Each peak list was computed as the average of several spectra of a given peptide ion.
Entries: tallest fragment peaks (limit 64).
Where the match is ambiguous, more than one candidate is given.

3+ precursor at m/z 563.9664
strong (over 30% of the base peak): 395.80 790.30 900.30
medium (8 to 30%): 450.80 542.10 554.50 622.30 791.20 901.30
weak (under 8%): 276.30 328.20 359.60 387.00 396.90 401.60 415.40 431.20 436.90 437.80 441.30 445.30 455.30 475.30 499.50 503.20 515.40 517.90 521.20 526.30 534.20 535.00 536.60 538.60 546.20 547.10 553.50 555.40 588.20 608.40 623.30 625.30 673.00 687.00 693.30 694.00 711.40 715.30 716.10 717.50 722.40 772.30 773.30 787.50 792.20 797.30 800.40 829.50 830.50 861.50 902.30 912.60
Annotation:
y4	475.30
y5 +F	622.30
y6 +A	693.30
y7 +P	790.30
y7 2+	395.80
y8 +A	861.50
y8 2+	431.20
y13 2+	722.40
b7	829.50
b7 2+	415.40
b8 +A	900.30
b8 2+	450.80
b10 2+ +PA	535.00
y3-H2O	328.20
y5 isotope	623.30
y7 isotope	791.20
b7 isotope	830.50
b8 isotope	901.30
Best hit: VFKPEDIAPAFEQAK (prob. 99%)
PTMs: none
Molecular formula: C79H120N18O23
Theoretical neutral mass: 1688.8774 Da
Matched intensity: 73%
From protein: Glyoxylate carboligase (gcl, P0AEP7)
Protein positions: 525-539
Stretches of unproven order: V1-F2, K3-I7, E12-K15

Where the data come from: The sample was prepared from Escherichia coli. Method used for fragmentation: CID. The fragment scans are low resolution (about ±0.5 m/z).